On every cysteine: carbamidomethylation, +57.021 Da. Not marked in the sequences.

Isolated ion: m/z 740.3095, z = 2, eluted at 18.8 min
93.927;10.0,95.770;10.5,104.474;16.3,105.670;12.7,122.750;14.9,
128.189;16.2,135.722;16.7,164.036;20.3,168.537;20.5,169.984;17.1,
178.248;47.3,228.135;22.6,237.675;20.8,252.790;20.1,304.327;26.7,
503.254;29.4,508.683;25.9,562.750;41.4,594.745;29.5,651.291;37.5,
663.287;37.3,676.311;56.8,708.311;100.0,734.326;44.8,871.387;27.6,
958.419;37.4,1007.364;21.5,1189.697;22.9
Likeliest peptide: NLM(ox)M(ox)SHACGVGDR
Probability: 99%
Close rivals: none
Formula: C56H94N20O21S3
Bonds covered: 6 of 12
Precursor neutral mass: 1478.604 Da
Order taken from the database: N1-L2, G9-R13
Fragment ions: y5 = 503.254 | y6 = 663.287 | y7 = 734.326 | y8 = 871.387 | y9 = 958.419 | b2 = 228.135 | precursor-64(2+) = 708.311

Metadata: This sample is of Prevotella intermedia ATCC 25611 = DSM 20706 origin. Protease used: trypsin. The experiment used Orbitrap Fusion Lumos as its mass spectrometer.